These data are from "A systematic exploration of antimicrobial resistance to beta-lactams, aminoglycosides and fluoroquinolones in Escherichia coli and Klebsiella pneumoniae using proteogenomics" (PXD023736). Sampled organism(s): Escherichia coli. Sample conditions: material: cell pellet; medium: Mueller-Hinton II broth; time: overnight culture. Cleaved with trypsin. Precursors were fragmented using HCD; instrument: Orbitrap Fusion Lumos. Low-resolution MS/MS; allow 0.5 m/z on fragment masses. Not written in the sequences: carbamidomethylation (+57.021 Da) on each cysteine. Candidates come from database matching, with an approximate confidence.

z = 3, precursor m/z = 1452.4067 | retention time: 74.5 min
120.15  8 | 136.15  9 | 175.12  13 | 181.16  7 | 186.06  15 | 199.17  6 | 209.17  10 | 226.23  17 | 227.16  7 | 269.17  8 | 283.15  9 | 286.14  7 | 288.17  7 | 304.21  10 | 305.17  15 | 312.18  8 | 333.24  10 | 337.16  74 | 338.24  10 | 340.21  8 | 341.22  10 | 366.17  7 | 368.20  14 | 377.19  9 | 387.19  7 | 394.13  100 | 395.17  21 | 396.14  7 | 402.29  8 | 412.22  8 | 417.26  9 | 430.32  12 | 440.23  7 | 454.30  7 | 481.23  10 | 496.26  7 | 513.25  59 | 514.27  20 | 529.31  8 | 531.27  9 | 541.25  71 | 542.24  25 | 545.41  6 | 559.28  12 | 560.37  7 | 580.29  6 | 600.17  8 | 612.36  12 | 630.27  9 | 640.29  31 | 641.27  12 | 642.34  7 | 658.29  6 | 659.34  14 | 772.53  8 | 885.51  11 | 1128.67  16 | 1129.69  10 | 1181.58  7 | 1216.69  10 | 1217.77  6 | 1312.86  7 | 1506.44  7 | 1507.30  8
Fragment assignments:
m/z 120.15: imm F
m/z 136.15: imm Y
m/z 175.12: y1
m/z 199.17: a2
m/z 209.17: y3++ or b2-H2O
m/z 227.16: b2
m/z 286.14: y2-H2O
m/z 304.21: y2
m/z 337.16: b3-H2O
m/z 394.13: b4-H2O
m/z 412.22: b4
m/z 417.26: y3
m/z 531.27: a5
m/z 541.25: b5-H2O
m/z 545.41: y4
m/z 559.28: b5
m/z 640.29: b6-H2O
m/z 658.29: b6
m/z 659.34: y5
m/z 772.53: y6
m/z 885.51: y7
m/z 1128.67: y9
m/z 1129.69: y9 iso1
m/z 1181.58: y20++
m/z 1216.69: y21++
m/z 1312.86: y11
m/z 1506.44: y27++
Shortlist:
#1 EPQGFVADATINTPNGVLVASGKHEDMYTAINELINKLER	90%
Modified residues: none
Monoisotopic mass: 4354.1904 Da
Matched intensity: 53%
Bond coverage: 16 of 39
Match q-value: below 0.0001
Organism: Escherichia coli
Measured neutral mass: 4354.198 Da
Order not shown by the fragments: E1-P2, Q3-G4, A7-T13, P14-V19, S21-T29, A30-I31, N32-E33